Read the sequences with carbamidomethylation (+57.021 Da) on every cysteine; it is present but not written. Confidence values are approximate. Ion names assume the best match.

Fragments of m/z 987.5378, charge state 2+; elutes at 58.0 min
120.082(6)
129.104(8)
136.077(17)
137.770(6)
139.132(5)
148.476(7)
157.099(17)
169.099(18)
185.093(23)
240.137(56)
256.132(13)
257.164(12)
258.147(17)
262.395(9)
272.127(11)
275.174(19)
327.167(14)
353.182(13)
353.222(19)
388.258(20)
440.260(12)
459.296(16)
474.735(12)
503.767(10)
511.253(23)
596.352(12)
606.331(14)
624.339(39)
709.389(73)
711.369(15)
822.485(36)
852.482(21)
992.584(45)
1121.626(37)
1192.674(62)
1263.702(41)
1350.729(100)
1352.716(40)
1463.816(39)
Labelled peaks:
y2	275.174
y3	388.258
y4	459.296
y6	709.389
y7	822.485
y9	992.584
y10	1121.626
y11	1192.674
y12	1263.702
y13	1350.729
y14	1463.816
b2	185.093
b3	272.127
b6	511.253
b7	624.339
b8	711.369
b15	1352.716
y1-H2O	129.104
y2-H2O	257.164
y2-NH3	258.147
b7-H2O	606.331
a2	157.099
int. PA	169.099
int. PAA	240.137
int. SPA	256.132
int. SPAA	327.167
int. PSPA	353.182
int. PAAL	353.222
imm. Y	136.077
Putative peptide: SPSPAALSAAEGLISYAIQK - 99%
Mods: none
Chemical formula: C88H144N22O29
Calculated monoisotopic mass: 1973.0470 Da
Explained intensity: 90%
Bond coverage: 14 of 19

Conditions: Taxonomy: Homo sapiens. Ions fragmented via HCD.